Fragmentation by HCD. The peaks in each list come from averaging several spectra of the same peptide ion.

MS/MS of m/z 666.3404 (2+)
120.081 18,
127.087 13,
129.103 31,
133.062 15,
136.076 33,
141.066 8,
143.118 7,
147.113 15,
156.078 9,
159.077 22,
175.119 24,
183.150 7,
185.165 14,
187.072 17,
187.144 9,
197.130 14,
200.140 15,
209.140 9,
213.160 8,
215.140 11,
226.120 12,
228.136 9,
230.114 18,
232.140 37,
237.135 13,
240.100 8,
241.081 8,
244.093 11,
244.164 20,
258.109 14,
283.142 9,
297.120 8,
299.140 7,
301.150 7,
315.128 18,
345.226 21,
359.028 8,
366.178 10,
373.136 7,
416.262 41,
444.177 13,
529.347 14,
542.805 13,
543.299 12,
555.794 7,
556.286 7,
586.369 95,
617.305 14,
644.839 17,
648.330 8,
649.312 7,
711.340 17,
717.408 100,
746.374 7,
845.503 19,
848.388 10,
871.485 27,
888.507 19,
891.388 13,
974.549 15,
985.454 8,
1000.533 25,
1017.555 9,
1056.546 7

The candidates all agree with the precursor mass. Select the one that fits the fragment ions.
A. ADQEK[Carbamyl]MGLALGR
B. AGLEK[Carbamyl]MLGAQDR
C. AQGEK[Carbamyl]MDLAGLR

Candidate A: ADQEK[Carbamyl]MGLALGR.

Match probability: 99%
Peak identities:
mz,ion
175.119,y1
232.140,y2
345.226,y3
416.262,y4
529.347,y5
586.369,y6
717.408,y7
888.507,y8
1017.555,y9
187.072,b2
315.128,b3
444.177,b4
871.485,y8-NH3
1000.533,y9-NH3
297.120,b3-H2O
159.077,a2
230.114,internal QE-CO
240.100,internal QE-H2O
244.093,internal DQ
258.109,internal QE
283.142,internal EK[Carbamyl]-H2O
301.150,internal EK[Carbamyl]
373.136,internal DQE